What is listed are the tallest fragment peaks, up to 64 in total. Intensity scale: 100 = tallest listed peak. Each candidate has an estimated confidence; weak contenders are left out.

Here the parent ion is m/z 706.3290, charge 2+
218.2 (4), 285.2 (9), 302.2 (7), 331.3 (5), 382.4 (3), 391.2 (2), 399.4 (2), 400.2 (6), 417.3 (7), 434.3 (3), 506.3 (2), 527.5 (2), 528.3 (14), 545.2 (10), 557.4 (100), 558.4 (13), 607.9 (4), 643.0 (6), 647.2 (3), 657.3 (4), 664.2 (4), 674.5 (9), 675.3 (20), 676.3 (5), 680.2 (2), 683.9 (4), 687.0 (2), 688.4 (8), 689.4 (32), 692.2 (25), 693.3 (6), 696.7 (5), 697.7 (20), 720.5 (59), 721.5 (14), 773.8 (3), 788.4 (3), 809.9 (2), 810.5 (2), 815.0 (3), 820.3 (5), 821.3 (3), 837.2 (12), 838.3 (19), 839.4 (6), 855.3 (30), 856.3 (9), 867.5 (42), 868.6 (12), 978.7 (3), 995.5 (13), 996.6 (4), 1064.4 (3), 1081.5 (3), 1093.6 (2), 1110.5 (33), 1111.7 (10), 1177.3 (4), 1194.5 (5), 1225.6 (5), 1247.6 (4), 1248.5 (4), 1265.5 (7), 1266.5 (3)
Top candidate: WDDQFYPELAK - very strong
Chemical formula: C67H90N14O20 | Calculated mass: 1410.6456 Da | Precursor error: -1.5 ppm | Cleavages seen: 9 of 10 | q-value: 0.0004 | Residues whose order the peaks leave open: P7-E8
Identified fragments:
218.2 4 y2
285.2 9 b2-NH3
302.2 7 b2
331.3 5 y3
382.4 3 ?
391.2 2 ?
399.4 2 ?
400.2 6 ?
417.3 7 b3
434.3 3 y7++
506.3 2 ?
527.5 2 ?
528.3 14 b4-NH3
545.2 10 b4
557.4 100 y5
558.4 13 y5 M+1
607.9 4 ?
643.0 6 ?
647.2 3 ?
657.3 4 ?
664.2 4 a5
674.5 9 ?
675.3 20 b5-NH3
676.3 5 b5-NH3 M+1
680.2 2 ?
683.9 4 ?
687.0 2 ?
688.4 8 ?
689.4 32 ?
692.2 25 b5
693.3 6 b5 M+1
696.7 5 ?
697.7 20 ?
720.5 59 y6
721.5 14 y6 M+1
773.8 3 ?
788.4 3 ?
809.9 2 ?
810.5 2 ?
815.0 3 ?
820.3 5 ?
821.3 3 ?
837.2 12 b6-H2O
838.3 19 b6-NH3
839.4 6 b6-NH3 M+1
855.3 30 b6
856.3 9 b6 M+1
867.5 42 y7
868.6 12 y7 M+1
978.7 3 ?
995.5 13 y8
996.6 4 y8 M+1
1064.4 3 b8-NH3
1081.5 3 b8
1093.6 2 y9-NH3
1110.5 33 y9
1111.7 10 y9 M+1
1177.3 4 b9-NH3
1194.5 5 b9
1225.6 5 y10
1247.6 4 b10-H2O
1248.5 4 ?
1265.5 7 b10
1266.5 3 b10 M+1

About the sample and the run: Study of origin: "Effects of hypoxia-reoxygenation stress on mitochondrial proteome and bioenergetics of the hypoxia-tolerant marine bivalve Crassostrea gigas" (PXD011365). This sample is of Magallana gigas origin. Sample details: material: gill mitochondria. Protease for the digest: trypsin. Fragmentation by CID. Fragment m/z values are accurate only to about 0.5.